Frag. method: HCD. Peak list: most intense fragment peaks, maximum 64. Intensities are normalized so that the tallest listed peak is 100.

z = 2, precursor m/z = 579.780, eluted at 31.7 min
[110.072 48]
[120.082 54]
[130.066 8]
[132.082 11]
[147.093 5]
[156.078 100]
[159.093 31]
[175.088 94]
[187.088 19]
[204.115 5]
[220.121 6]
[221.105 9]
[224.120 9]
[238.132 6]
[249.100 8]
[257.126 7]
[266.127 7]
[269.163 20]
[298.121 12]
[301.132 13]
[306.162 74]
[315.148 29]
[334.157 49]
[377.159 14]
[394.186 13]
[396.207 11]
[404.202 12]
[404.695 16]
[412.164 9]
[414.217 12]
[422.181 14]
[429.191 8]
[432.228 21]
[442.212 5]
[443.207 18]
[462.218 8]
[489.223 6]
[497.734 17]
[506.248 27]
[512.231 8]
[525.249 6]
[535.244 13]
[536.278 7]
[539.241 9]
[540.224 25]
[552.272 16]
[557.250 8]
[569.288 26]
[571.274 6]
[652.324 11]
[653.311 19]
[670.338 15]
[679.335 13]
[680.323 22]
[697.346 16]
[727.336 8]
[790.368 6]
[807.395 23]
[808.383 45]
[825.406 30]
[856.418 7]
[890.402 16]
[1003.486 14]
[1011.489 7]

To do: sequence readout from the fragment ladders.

The precursor ion at m/z 579.780 carries charge 2+, so its neutral mass is 1157.545 Da.

The y ladder begins at 19.018 (water plus a proton) and is read from the C-terminus:
y1 156.078: +137.060 = H
y2 269.163: +113.085 = L/I
y3 432.228: +163.065 = Y
y4 569.288: +137.060 = H
y5 697.346: +128.058 = Q
y6 825.406: +128.060 = Q
y7 1011.489: +186.083 = W
The last y ion falls 147.06 short of MH+, which corresponds to F

The b series is read from the N-terminus and starts from a proton (1.007):
b2 334.157: +333.150 = possibly F + W
b3 462.218: +128.061 = Q
b5 727.336: +265.118 = possibly H + Q
b6 890.402: +163.066 = Y
b7 1003.486: +113.084 = L/I
Last b ion to whole peptide (MH+, less water): 137.06 = H

Peptide match FWQQHYLH; calc. mass 1157.541 Da. The mass differences alone cannot distinguish L from I.

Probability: 99%
Assigned peaks:
156.078 → y1
306.162 → a2
120.082 → immonium F
334.157 → b2
110.072 → immonium H
808.383 → y6-NH3
159.093 → immonium W
825.406 → y6
315.148 → int WQ
506.248 → y7++
569.288 → y4
680.323 → y5-NH3
432.228 → y3
269.163 → y2
443.207 → int WQQ
497.734 → y7-NH3++
890.402 → b6
697.346 → y5
404.695 → y6-NH3++
1003.486 → b7
394.186 → int QQH
301.132 → int HY
414.217 → y3-H2O
429.191 → int QHY
462.218 → b3
727.336 → b5
557.250 → int QQHY
1011.489 → y7
266.127 → int QH
257.126 → int QQ
571.274 → p-NH3++
238.132 → int QH-CO